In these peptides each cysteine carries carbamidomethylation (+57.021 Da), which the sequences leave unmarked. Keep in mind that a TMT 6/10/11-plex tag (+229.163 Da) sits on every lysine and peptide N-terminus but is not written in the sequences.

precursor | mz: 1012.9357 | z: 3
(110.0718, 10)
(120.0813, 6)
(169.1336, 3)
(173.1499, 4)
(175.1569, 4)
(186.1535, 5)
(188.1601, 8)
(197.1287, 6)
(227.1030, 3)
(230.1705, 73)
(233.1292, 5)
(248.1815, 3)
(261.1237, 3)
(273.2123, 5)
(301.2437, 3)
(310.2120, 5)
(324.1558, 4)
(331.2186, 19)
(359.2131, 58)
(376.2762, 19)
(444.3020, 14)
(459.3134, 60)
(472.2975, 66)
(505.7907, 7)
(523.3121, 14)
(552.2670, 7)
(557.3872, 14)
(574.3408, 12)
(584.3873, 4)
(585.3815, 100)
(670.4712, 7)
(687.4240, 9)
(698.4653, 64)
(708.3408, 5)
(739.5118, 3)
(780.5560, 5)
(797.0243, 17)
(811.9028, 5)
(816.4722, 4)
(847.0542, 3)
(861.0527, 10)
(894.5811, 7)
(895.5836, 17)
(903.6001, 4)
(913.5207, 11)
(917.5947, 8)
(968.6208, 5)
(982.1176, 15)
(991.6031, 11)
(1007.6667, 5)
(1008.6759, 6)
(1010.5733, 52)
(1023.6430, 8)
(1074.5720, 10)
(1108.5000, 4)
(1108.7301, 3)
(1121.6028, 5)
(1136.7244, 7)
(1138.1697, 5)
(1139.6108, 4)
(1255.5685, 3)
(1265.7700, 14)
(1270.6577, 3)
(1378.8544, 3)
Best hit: ELLLPVLIKDQLEPPEIDM[Oxidation]K
Conf.: very strong
Molecular formula: C131[13C]12H241N26[15N]3O39S | Precursor mass error: +1.7 ppm | Intensity explained: 84% | Backbone bonds with an ion: 13 of 19 | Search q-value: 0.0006 | Source protein: Titin (Ttn, A2ASS6) | Taxon: Mus musculus | Observed mass: 3035.785 Da | Residues the ladder does not order: P5-V6, I8-K9, P14-D18
Labelled peaks: 169.13 [int. PV-CO] | 197.13 [int. PV] | 227.10 [int. EP] | 230.17 [whole tag] | 310.21 [int. LPV] | 324.16 [int. EPP] | 331.22 [a1] | 359.21 [b1] | 376.28 [y1] | 444.30 [a2] | 459.31 [y2-CH4SO] | 472.30 [b2] | 523.31 [y2] | 552.27 [int. PPEID] | 557.39 [a3] | 574.34 [y3-CH4SO] | 585.38 [b3] | 670.47 [a4] | 687.42 [y4-CH4SO] | 698.47 [b4] | 739.51 [b9^2+] | 780.56 [int. PVLIK] | 797.02 [b10^2+] | 816.47 [y5-CH4SO] | 861.05 [b11^2+] | 894.58 [b6] | 895.58 [int. PVLIKD] | 913.52 [y6-CH4SO] | 917.59 [b12^2+] | 982.12 [b13^2+] | 991.60 [parent-CH4SO^3+] | 1007.67 [b7] | 1008.68 [b7 13C] | 1010.57 [y7-CH4SO] | 1074.57 [y7] | 1139.61 [y8-CH4SO]

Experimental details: Sample: Mus musculus. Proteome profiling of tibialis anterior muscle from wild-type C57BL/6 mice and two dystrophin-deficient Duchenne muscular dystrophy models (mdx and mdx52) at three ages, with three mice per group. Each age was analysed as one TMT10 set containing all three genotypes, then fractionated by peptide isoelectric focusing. Sample conditions: strain: C57BL/6 background; material: tibialis anterior muscle; health: mixed: healthy and Duchenne muscular dystrophy models; time: 16 weeks of age; multiplexed genotypes: wild type, mdx, mdx52 (3 mice each); fraction: IEF fraction 38. Digestion of the proteins employed trypsin. The spectra come from Q Exactive, and fragmentation was by HCD.